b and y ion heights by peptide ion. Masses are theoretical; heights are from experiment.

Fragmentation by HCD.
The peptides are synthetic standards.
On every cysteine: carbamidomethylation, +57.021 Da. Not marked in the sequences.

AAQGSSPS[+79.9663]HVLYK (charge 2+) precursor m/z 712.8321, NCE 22
143.081:26 = b2;
147.113:47 = y1;
271.140:32 = b3;
310.176:74 = y2;
328.162:36 = b4;
423.260:57 = y3;
502.226:75 = b6;
641.795:39 = y11(2+);
677.314:41 = y12(2+);
923.439:84 = y7;
1002.404:48 = b10;
1010.471:56 = y8;
1097.503:32 = y9;
1115.488:50 = b11;
1154.524:100 = y10;
1278.551:43 = b12

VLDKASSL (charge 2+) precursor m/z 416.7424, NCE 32
132.102:27 = y1;
213.160:19 = b2;
219.134:19 = y2;
306.166:2 = y3;
328.187:3 = b3;
377.203:3 = y4;
505.298:20 = y5;
527.319:5 = b5;
614.351:4 = b6;
620.325:100 = y6;
701.383:2 = b7;
733.409:52 = y7

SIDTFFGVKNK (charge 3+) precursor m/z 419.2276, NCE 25
147.113:4 = y1;
201.123:15 = b2;
261.156:6 = y2;
346.708:4 = y6(2+);
389.251:5 = y3;
420.242:19 = y7(2+);
470.766:15 = y8(2+);
488.319:2 = y4;
528.280:100 = y9(2+);
545.341:23 = y5;
584.822:4 = y10(2+);
692.409:25 = y6;
839.477:11 = y7

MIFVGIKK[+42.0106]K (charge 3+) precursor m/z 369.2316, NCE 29
147.113:4 = y1;
245.132:6 = b2;
279.702:2 = y4(2+);
308.213:20 = y5(2+);
317.218:40 = y2;
357.747:34 = y6(2+);
431.281:40 = y7(2+);
445.313:30 = y3;
487.823:13 = y8(2+);
558.397:8 = y4;
615.419:100 = y5;
714.487:48 = y6;
861.556:13 = y7

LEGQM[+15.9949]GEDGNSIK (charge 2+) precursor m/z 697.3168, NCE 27
147.113:21 = y1;
243.134:68 = b2;
260.197:9 = y2;
300.155:9 = b3;
347.229:12 = y3;
428.214:21 = b4;
461.272:3 = y4;
483.713:24 = y9(2+);
518.293:26 = y5;
547.743:9 = y10(2+);
575.249:12 = b5;
576.253:79 = y11(2+);
632.271:12 = b6;
633.320:32 = y6;
640.775:18 = y12(2+);
761.313:6 = b7;
762.363:12 = y7;
819.384:100 = y8;
876.340:6 = b8;
966.420:76 = y9;
1047.405:6 = b10;
1094.478:3 = y10;
1134.437:9 = b11;
1151.500:74 = y11;
1247.521:3 = b12;
1280.542:3 = y12

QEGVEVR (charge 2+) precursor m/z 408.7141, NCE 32
175.119:32 = y1;
251.653:2 = y4(2+);
258.108:3 = b2;
274.187:32 = y2;
403.230:78 = y3;
502.298:10 = y4;
559.320:100 = y5;
688.362:14 = y6

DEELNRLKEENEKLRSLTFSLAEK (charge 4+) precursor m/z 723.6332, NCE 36
147.113:96 = y1;
245.077:100 = b2;
276.155:41 = y2;
347.193:38 = y3;
374.119:37 = b3;
379.177:6 = b6(2+);
460.277:7 = y4;
487.203:3 = b4;
498.274:3 = y9(2+);
545.974:3 = y14(3+);
547.309:10 = y5;
564.288:12 = b9(2+);
588.988:4 = y15(3+);
628.810:7 = b10(2+);
632.002:3 = y16(3+);
632.867:7 = y11(2+);
662.008:1 = b16(3+);
694.377:6 = y6;
696.914:18 = y12(2+);
733.385:7 = b18(3+);
757.348:13 = b6;
764.429:4 = y19(3+);
782.408:12 = b19(3+);
795.425:7 = y7;
802.443:29 = y20(3+);
811.419:26 = b20(3+);
814.400:3 = b13(2+);
818.457:15 = y14(2+);
840.138:34 = y21(3+);
849.113:6 = b21(3+);
870.432:10 = b7;
872.792:6 = b22(3+);
882.978:15 = y15(2+);
883.152:44 = y22(3+);
947.499:16 = y16(2+);
948.992:4 = b15(2+);
995.541:4 = y9;
998.527:9 = b8;
1011.547:4 = y17(2+);
1151.642:3 = y10;
1216.624:9 = b20(2+)

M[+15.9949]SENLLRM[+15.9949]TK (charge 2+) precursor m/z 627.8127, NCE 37
147.113:38 = y1;
235.075:100 = b2;
248.160:26 = y2;
364.117:39 = b3;
395.196:17 = y3;
430.718:6 = b7(2+);
446.258:16 = y7(2+);
478.160:19 = b4;
510.779:21 = y8(2+);
551.297:45 = y4;
554.295:48 = y9(2+);
591.244:22 = b5;
664.381:51 = y5;
704.328:4 = b6;
777.465:29 = y6;
860.429:10 = b7;
891.508:43 = y7;
1020.551:22 = y8;
1107.583:14 = y9

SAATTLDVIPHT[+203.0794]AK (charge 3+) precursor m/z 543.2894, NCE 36
147.113:16 = y1;
159.076:100 = b2;
218.150:10 = y2;
230.114:64 = b3;
331.161:29 = b4;
432.209:9 = b5;
545.293:7 = b6;
660.320:12 = b7;
741.378:9 = b13(2+);
759.388:3 = b8;
1196.652:8 = y9

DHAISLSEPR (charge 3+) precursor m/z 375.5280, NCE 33
136.589:2 = y2(2+);
175.119:57 = y1;
253.093:59 = b2;
262.627:2 = b5(2+);
272.172:100 = y2;
324.130:61 = b3;
401.214:8 = y3;
437.214:16 = b4;
488.246:59 = y4;
524.246:26 = b5;
601.330:4 = y5;
637.330:6 = b6

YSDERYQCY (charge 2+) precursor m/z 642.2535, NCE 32
182.081:29 = y1;
251.103:26 = b2;
342.112:55 = y2;
366.130:6 = b3;
407.672:1 = b6(2+);
470.170:4 = y3;
471.701:6 = b7(2+);
495.172:2 = b4;
551.717:2 = b8(2+);
651.273:30 = b5;
789.335:19 = y5;
814.337:19 = b6;
918.377:59 = y6;
942.395:70 = b7;
1033.404:86 = y7;
1102.426:15 = b8;
1120.436:100 = y8

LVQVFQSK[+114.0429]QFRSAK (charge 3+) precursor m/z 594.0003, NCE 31
147.113:5 = y1;
213.160:20 = b2;
218.150:1 = y2;
305.182:2 = y3;
341.218:12 = b3;
440.287:1 = b4;
461.283:4 = y4;
533.294:10 = y8(2+);
597.323:12 = y9(2+);
608.352:5 = y5;
670.857:56 = y10(2+);
720.391:55 = y11(2+);
736.410:6 = y6;
784.421:100 = y12(2+);
833.955:19 = y13(2+);
978.548:3 = y7;
1065.580:9 = y8;
1193.639:4 = y9;
1340.707:5 = y10

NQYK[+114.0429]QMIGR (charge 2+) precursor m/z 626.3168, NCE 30
175.119:12 = y1;
232.140:51 = y2;
243.109:46 = b2;
345.224:22 = y3;
406.172:9 = b3;
476.265:27 = y4;
505.266:19 = y7(2+);
569.295:31 = y8(2+);
604.324:48 = y5;
846.461:53 = y6;
1009.525:100 = y7